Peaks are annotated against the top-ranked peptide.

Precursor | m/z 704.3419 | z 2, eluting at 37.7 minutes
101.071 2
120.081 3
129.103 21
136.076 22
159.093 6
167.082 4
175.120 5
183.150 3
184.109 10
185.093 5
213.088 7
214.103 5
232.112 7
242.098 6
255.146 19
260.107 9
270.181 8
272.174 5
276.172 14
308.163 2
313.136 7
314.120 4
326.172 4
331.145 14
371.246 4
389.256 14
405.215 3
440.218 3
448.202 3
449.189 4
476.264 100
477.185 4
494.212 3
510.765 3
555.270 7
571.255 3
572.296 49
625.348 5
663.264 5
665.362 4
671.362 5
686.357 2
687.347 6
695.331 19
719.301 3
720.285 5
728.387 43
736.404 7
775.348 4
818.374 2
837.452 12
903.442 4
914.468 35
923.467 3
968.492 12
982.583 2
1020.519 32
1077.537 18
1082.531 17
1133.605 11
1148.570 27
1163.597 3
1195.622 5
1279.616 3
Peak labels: 175.120 is y1 +R, 572.296 is y4 +PWN, 671.362 is y5 +V, 728.387 is y6 +G, 914.468 is y7 +W, 1077.537 is y8 +Y, 1148.570 is y9 +A, 1279.616 is y10 +M, 260.107 is b2 +QM, 331.145 is b3 +A, 494.212 is b4 +Y, 555.270 is y4-NH3, 242.098 is b2-H2O, 313.136 is b3-H2O, 314.120 is b3-NH3, 477.185 is b4-NH3, 663.264 is b5-NH3, 719.301 is b6-H2O, 720.285 is b6-NH3, 818.374 is b7-H2O, 101.071 is a1, 232.112 is a2, 695.331 is parent-H2O++, 136.076 is immonium Y, 159.093 is immonium W
Best candidate: QMAYWGVPWNR
Probability: 99%
Other candidates: none in contention
Mods: none
Monoisotopic mass: 1406.6554 Da
Mass error: +9.8 ppm
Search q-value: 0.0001
Protein match: succinate dehydrogenase (SAMN02745219_01469, A0A1M6FHB4)
Residues: 102-112
Precursor neutral mass: 1406.669 Da
Order not shown by the fragments: P8-N10

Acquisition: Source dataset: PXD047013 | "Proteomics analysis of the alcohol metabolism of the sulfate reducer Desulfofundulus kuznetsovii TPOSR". The sample analysed here came from Desulfofundulus sp. TPOSR. Sample details: strain: TPOSR (DSM 110707); genome: GCF_011393055.1; material: cells; treatment: lactate (20 mM) as electron donor; time: mid-exponential phase. Digestion enzyme: trypsin. The spectra come from Orbitrap Exploris 480, and fragmentation was by HCD.